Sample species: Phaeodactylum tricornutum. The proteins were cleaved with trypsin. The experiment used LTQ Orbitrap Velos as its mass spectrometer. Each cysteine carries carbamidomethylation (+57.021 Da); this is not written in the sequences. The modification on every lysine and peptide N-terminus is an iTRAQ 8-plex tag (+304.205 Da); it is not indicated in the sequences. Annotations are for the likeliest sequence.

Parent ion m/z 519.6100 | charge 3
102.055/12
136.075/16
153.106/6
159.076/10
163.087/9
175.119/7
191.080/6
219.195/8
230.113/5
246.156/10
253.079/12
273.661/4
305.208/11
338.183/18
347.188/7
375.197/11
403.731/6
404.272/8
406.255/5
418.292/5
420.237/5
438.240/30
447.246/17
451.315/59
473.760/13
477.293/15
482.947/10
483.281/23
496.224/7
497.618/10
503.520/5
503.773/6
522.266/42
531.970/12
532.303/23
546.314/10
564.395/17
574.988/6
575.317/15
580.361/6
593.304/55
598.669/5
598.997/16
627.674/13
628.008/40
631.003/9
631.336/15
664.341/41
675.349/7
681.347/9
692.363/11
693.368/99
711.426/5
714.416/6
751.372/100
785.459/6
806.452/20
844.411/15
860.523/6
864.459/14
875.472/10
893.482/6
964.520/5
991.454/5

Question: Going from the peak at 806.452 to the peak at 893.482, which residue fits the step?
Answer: Here the gap is 87.030, a match for serine (S) with its residue mass of 87.032.

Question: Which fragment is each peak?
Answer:
- 175.119: y1
- 246.156: y2
- 375.197: y3
- 522.266: y4
- 593.304: y5
- 664.341: y6
- 751.372: y7
- 864.459: y8
- 406.255: b1
- 477.293: b2
- 693.368: b4
- 806.452: b5
- 893.482: b6
- 964.520: b7
- 546.314: b3-H2O
- 675.349: b4-H2O
- 875.472: b6-H2O
- 159.076: internal-AS
- 230.113: internal-SAA
- 102.055: imm E

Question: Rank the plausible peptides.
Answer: TASEISAAFEAR
Confidence in the match: very high, 99%